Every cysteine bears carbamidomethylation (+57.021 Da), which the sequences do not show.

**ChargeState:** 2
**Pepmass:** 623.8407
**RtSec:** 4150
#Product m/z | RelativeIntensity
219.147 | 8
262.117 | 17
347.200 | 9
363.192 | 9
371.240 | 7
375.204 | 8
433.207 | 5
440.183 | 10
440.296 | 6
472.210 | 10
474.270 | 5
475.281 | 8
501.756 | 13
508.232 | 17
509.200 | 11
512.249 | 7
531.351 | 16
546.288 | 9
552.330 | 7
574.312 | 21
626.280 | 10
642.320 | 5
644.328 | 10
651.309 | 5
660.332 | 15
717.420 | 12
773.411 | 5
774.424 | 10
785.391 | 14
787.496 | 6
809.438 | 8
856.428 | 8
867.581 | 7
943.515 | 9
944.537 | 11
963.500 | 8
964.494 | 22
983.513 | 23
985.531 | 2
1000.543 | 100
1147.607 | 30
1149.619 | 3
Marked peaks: 433.207 (y4) | 546.288 (y5) | 660.332 (y6) | 773.411 (y7) | 943.515 (y9) | 1000.543 (y10) | 1147.607 (y11) | 574.312 (y11²⁺) | 474.270 (b5) | 642.320 (y6-H2O) | 983.513 (y10-NH3) | 219.147 (a2) | 262.117 (internal FGG) | 375.204 (internal FGGL)
Ranked matches:
1. VFGGLINLGDNK 99%
Modified residues: none
Elemental formula: C56H91N15O17
Bond coverage: 7 of 11
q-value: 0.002
Organism: Flavobacterium johnsoniae

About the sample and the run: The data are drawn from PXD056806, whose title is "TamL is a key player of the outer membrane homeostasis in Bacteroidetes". The material is from Flavobacterium johnsoniae. Conditions of this sample: medium: CYE medium. Proteins were proteolysed with trypsin. What were the spectra measured on? timsTOF Pro.